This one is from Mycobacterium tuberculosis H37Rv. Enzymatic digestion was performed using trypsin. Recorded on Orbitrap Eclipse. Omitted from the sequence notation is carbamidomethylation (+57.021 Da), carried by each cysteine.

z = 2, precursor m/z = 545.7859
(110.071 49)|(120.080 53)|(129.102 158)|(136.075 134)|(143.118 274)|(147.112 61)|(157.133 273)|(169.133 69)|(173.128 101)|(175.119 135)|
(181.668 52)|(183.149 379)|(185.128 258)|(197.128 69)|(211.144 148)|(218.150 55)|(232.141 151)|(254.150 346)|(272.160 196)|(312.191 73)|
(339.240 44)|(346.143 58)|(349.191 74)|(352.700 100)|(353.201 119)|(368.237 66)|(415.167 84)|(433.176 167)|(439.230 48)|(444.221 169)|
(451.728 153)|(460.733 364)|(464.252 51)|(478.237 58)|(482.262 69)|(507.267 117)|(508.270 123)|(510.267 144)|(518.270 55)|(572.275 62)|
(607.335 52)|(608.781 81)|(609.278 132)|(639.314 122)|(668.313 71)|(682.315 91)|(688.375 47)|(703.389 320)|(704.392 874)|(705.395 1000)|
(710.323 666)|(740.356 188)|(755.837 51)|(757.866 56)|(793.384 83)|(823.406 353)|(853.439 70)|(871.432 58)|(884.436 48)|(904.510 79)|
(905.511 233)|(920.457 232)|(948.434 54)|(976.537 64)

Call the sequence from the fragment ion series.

With a charge of 2+, the precursor at m/z 545.7859 amounts to 1089.557 Da as a neutral molecule.

The y series is read from the C-terminus and starts from water plus a proton (19.018):
y1 147.112: +128.094 = K
y2 218.150: +71.038 = A
y3 349.191: +131.041 = M
y4 478.237: +129.046 = E
y5 609.278: +131.041 = M
y6 710.323: +101.045 = T
y7 823.406: +113.083 = L/I
y8 920.457: +97.051 = P
From: last y ion; to: whole peptide (MH+); difference: 170.11 = possibly A + V, or G + L/I

Result: [gap 170.11]PLTMEMAK, incomplete where a mass is shown. Leu and Ile weigh the same, so both are written L.

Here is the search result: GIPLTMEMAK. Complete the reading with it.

- GI: calculated 170.106, observed 170.11
Calculated mass 1089.556 Da; observed 1089.557 Da.

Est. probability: 99%
Interpreted peaks:
mz,ion
147.112,y1 +K
218.150,y2 +A
349.191,y3 +M
478.237,y4 +E
609.278,y5 +M
710.323,y6 +T
823.406,y7 +L
920.457,y8 +P
460.733,y8²⁺
129.102,y1-H2O
451.728,y8-H2O²⁺
508.270,y9-H2O²⁺
143.118,a2
312.191,int(PLT)
572.275,int(PLTME)
Another precursor seems to contribute: QQQELGVLTEATYR [z=3] - y1 175.119, y3 439.230, y4 510.267, y5 639.314, y6 740.356, y7 853.439